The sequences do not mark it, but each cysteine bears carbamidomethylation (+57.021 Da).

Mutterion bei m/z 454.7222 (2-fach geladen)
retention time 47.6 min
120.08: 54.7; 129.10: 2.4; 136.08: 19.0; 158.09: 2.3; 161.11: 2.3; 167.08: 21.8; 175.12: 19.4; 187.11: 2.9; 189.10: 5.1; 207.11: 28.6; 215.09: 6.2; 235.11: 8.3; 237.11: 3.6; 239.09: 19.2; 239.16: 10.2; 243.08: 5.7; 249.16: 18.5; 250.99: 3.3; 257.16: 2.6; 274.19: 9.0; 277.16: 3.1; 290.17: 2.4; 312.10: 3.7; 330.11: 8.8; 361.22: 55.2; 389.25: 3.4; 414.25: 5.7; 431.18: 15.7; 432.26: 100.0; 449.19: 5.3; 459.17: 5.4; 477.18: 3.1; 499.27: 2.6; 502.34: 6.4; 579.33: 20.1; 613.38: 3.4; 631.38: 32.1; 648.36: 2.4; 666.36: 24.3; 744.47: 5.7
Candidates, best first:
1. [-17.0265]-QMSFASVR	0.99
Modifications: cyclisation to pyroglutamate on the N-terminus; Chemical formula: C39H61N11O12S; Theoretical neutral mass: 907.4222 Da; Precursor error: +8.4 ppm; Bond coverage: 6 of 7; Protein match: Dicarboxylate carrier SLC25A8 (UCP2, P55851)
What each peak is: y4 432.26 | y3 361.22 | imm F 120.08 | internal SF-CO 207.11 | y6 666.36 | y5 579.33 | y1 175.12 | y2 274.19 | b3 330.11 | internal SF 235.11 | a2 215.09 | b2 243.08 | y4-H2O 414.25 | b4-H2O 459.17 | a4 449.19 | b3-H2O 312.10 | b4 477.18 | internal SV 187.11 | y2-NH3 257.16 | y6-H2O 648.36 | y5++ 290.17 | y1-NH3 158.09

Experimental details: Origin (species): Homo sapiens. The peptides result from digestion with trypsin. Spectra were acquired by HCD fragmentation.